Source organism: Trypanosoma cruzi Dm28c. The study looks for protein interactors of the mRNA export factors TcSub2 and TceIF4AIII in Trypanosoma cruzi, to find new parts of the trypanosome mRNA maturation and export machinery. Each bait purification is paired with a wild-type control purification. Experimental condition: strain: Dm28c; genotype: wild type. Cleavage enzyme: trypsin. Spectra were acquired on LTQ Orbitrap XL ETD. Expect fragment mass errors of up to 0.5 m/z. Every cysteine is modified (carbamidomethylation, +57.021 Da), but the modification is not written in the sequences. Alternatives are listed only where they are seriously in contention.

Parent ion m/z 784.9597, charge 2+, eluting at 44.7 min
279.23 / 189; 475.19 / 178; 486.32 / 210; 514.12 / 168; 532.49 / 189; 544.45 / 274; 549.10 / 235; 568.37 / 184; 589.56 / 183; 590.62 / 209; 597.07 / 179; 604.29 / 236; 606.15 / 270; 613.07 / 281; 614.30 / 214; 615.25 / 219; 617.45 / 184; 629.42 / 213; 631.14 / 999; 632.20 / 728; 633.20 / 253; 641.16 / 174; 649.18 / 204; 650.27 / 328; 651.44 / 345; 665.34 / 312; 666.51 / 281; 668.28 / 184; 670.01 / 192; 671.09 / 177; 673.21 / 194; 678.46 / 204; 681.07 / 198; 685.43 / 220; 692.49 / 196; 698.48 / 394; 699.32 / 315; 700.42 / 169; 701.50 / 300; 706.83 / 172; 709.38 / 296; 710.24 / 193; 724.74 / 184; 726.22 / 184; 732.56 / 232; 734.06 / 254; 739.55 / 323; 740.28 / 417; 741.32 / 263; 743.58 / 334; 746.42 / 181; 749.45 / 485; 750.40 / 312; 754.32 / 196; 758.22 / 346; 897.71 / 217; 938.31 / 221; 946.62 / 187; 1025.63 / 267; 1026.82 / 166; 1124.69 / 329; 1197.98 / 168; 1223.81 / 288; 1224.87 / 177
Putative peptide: ITNRDIIAQVVQAK
Chance of being right: 0.90
Modifications: none; Elemental formula: C68H121N21O21; Precursor error: +0.2 ppm; Share of listed intensity explained: 14%; Bond coverage: 5 of 13; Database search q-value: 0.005; From protein: 60S ribosomal protein L5 (TCDM_07951, V5BHY0); Position in protein: 20-33; Observed mass: 1567.905 Da; Order taken from the database: I1-I7, Q12-K14
Peak identities:
279.23 / 189 ?; 475.19 / 178 ?; 486.32 / 210 ?; 514.12 / 168 ?; 532.49 / 189 ?; 544.45 / 274 y5+; 549.10 / 235 ?; 568.37 / 184 ?; 589.56 / 183 ?; 590.62 / 209 ?; 597.07 / 179 ?; 604.29 / 236 ?; 606.15 / 270 ?; 613.07 / 281 ?; 614.30 / 214 ?; 615.25 / 219 ?; 617.45 / 184 ?; 629.42 / 213 ?; 631.14 / 999 ?; 632.20 / 728 ?; 633.20 / 253 ?; 641.16 / 174 ?; 649.18 / 204 ?; 650.27 / 328 ?; 651.44 / 345 ?; 665.34 / 312 ?; 666.51 / 281 ?; 668.28 / 184 ?; 670.01 / 192 ?; 671.09 / 177 ?; 673.21 / 194 ?; 678.46 / 204 ?; 681.07 / 198 ?; 685.43 / 220 a6+; 692.49 / 196 ?; 698.48 / 394 ?; 699.32 / 315 ?; 700.42 / 169 ?; 701.50 / 300 ?; 706.83 / 172 ?; 709.38 / 296 ?; 710.24 / 193 ?; 724.74 / 184 ?; 726.22 / 184 ?; 732.56 / 232 ?; 734.06 / 254 ?; 739.55 / 323 ?; 740.28 / 417 ?; 741.32 / 263 ?; 743.58 / 334 y7+; 746.42 / 181 ?; 749.45 / 485 ?; 750.40 / 312 ?; 754.32 / 196 ?; 758.22 / 346 ?; 897.71 / 217 b8+; 938.31 / 221 ?; 946.62 / 187 ?; 1025.63 / 267 b9+; 1026.82 / 166 b9+ isotope; 1124.69 / 329 b10+; 1197.98 / 168 ?; 1223.81 / 288 b11+; 1224.87 / 177 b11+ isotope